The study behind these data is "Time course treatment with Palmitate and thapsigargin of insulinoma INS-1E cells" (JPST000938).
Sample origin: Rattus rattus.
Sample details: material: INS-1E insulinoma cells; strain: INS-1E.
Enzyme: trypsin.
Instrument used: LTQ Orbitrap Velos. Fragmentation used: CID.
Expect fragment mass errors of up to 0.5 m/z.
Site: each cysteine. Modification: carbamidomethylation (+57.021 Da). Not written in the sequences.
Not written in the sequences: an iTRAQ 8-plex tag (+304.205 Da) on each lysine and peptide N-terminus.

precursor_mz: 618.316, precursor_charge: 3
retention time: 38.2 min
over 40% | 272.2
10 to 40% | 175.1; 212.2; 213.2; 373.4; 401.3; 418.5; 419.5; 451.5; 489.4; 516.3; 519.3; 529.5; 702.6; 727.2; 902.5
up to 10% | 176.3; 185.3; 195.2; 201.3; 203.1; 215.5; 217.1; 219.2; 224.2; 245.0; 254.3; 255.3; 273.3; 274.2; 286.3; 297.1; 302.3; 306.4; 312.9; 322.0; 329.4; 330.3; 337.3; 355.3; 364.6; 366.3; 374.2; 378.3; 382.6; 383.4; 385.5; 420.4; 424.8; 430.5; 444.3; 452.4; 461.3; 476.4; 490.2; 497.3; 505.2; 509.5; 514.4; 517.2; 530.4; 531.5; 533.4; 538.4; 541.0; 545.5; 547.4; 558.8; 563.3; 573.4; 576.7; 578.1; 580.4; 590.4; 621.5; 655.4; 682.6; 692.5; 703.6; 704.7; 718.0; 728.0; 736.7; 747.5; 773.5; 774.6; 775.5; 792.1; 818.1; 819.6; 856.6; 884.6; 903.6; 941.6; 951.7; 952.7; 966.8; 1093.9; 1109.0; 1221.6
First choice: RLFDDEASVDEPR
Certainty: 0.99
Molecular formula: C72[13C]7H125N22[15N]O28 | Calculated mass: 1851.9270 Da | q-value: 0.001 | Observed mass: 1851.926 Da | Stretches of unproven order: L2-D5, S8-V9
Identified fragments: y_1 (175.1), y_2 (272.2), y_3 (401.3), y_4 (516.3), y_6 (702.6), y_7 (773.5), y_8 (902.5), b_1 (461.3), b_5 (951.7), b_10++ (727.2), y_2-H2O (254.3), y_2-NH3 (255.3), y_4 M+1 (517.2), y_7 M+1 (774.6), y_8 M+1 (903.6), b_5 M+1 (952.7)